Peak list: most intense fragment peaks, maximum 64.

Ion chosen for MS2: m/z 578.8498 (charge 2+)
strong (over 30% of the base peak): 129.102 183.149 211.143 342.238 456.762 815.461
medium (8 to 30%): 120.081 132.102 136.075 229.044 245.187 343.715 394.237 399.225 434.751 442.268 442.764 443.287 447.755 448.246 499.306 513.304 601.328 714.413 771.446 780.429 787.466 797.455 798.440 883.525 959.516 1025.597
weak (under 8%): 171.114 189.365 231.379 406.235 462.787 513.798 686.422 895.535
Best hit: KSKEQLTPLI (0.99)
Elemental formula: C52H93N13O16 | Error: -1.1 ppm | Matched intensity: 65% | Bond coverage: 5 of 9 | Organism: Homo sapiens | Measured neutral mass: 1155.685 Da | Stretches of unproven order: K1-Q5
Fragment assignments: {"y(1)": 132.102, "int(PL-CO)": 183.149, "int(PL)": 211.143, "y(2)": 245.187, "y(3)": 342.238, "b(7)-H2O++": 399.225, "y(4)": 443.287, "b(8)-H2O++": 447.755, "b(8)-NH3++": 448.246, "b(8)++": 456.762, "b(9)++": 513.304, "b(5)": 601.328, "a(6)": 686.422, "b(6)": 714.413, "a(7)": 787.466, "b(7)-H2O": 797.455, "b(7)-NH3": 798.440, "b(7)": 815.461, "b(9)": 1025.597}

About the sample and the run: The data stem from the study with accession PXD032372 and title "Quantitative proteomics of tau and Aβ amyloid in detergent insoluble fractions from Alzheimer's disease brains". The sample derives from Homo sapiens. Experimental condition: material: frontal cortex; clinical group: Alzheimer's disease. Digested with Lys-N. Acquisition: HCD on Orbitrap Eclipse.